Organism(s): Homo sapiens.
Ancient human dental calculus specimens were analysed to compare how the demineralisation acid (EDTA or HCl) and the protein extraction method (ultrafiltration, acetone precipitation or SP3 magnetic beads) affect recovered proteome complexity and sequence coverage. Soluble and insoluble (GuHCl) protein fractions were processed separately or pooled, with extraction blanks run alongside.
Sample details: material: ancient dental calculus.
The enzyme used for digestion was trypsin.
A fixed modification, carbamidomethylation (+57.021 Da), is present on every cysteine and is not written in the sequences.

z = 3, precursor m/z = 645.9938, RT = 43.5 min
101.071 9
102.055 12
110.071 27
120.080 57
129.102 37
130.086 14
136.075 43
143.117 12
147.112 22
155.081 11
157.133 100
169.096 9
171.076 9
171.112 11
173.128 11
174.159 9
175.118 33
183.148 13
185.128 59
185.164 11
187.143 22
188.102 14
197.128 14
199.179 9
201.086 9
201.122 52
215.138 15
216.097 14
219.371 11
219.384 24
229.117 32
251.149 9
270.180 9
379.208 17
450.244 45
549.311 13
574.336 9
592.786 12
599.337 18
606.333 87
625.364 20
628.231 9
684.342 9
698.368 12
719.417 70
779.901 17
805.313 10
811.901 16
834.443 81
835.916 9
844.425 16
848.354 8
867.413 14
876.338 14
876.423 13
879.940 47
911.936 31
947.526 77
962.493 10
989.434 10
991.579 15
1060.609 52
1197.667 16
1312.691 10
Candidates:
1) IAEYM(+15.99)N(+0.98)HLIDIGVAGFR	98%
Precursor error: +1.8 ppm | Bond coverage: 14 of 16 | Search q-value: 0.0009 | Residues whose order the peaks leave open: Y4-M5, G15-F16
Peak labels:
101.071 9 ?
102.055 12 imm(E)
110.071 27 imm(H)
120.080 57 imm(F)
129.102 37 ?
130.086 14 ?
136.075 43 imm(Y)
143.117 12 internal IG-CO
147.112 22 ?
155.081 11 ?
157.133 100 a_2
169.096 9 ?
171.076 9 ?
171.112 11 internal IG
173.128 11 ?
174.159 9 ?
175.118 33 y_1
183.148 13 ?
185.128 59 b_2
185.164 11 ?
187.143 22 ?
188.102 14 ?
197.128 14 ?
199.179 9 ?
201.086 9 internal AE
201.122 52 internal ID-CO
215.138 15 ?
216.097 14 ?
219.371 11 ?
219.384 24 ?
229.117 32 internal ID
251.149 9 internal HL
270.180 9 internal IGV
379.208 17 y_3
450.244 45 y_4
549.311 13 y_5
574.336 9 ?
592.786 12 ?
599.337 18 y_11(2+)
606.333 87 y_6
625.364 20 ?
628.231 9 ?
684.342 9 ?
698.368 12 ?
719.417 70 y_7
779.901 17 y_14-CH4SO(2+)
805.313 10 ?
811.901 16 y_14(2+)
834.443 81 y_8
835.916 9 ?
844.425 16 y_15-CH4SO(2+)
848.354 8 ?
867.413 14 y_15-H2O(2+)
876.338 14 ?
876.423 13 y_15(2+)
879.940 47 y_16-CH4SO(2+)
911.936 31 y_16(2+)
947.526 77 y_9
962.493 10 ?
989.434 10 b_8
991.579 15 ?
1060.609 52 y_10
1197.667 16 y_11
1312.691 10 y_12